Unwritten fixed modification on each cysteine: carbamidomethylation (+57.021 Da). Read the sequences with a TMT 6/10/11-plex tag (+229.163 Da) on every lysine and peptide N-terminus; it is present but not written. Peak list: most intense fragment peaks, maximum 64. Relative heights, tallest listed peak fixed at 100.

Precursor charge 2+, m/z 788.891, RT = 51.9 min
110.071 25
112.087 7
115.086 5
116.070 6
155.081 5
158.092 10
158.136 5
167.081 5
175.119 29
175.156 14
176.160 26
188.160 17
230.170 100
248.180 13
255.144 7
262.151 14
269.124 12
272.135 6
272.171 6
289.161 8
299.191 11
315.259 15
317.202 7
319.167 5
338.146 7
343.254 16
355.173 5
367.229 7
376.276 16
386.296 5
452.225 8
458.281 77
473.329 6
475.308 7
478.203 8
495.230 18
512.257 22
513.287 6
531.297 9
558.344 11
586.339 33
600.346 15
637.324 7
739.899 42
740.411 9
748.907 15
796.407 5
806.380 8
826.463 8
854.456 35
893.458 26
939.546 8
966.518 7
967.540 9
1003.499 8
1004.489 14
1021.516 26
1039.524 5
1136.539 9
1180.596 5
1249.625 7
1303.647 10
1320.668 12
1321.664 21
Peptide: LDQPGNLPGS(+79.97)NR 99%
Mods: phosphorylation on S10; Chemical formula: C60[13C]4H107N19[15N]O24P; Calculated monoisotopic mass: 1575.7609 Da; Intensity explained: 57%; Backbone bonds with an ion: 8 of 11; From protein: Proliferation marker protein Ki-67 (MKI67, P46013); Position in protein: 1806-1817; Species: Homo sapiens
Explained peaks:
ion	m/z
immonium R-NH3	112.087
internal PG	155.081
y1-NH3	158.092
y1	175.119
tag ion	230.170
internal PGN	269.124
y2-NH3	272.135
y2	289.161
a1	315.259
b1	343.254
b2	458.281
y5-H3PO4	512.257
a3	558.344
b3	586.339
prec-H3PO4++	739.899
b5	740.411
y8-H3PO4	796.407
a6	826.463
b6	854.456
y9-H3PO4	893.458
a7	939.546
b7	967.540
y10-H3PO4	1021.516
y11-H3PO4	1136.539

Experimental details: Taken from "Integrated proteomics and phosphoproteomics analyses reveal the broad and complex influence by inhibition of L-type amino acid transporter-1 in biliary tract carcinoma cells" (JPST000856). Source organism: Homo sapiens. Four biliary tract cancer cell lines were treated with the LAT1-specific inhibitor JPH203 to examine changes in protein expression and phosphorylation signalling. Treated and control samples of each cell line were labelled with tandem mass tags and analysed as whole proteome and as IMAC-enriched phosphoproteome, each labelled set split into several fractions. The sample: strain: KKU-213; material: biliary tract cancer cells; extract: IMAC phosphopeptide enrichment. Enzymatic digestion was performed using trypsin. Mass spectrometer used: Q Exactive.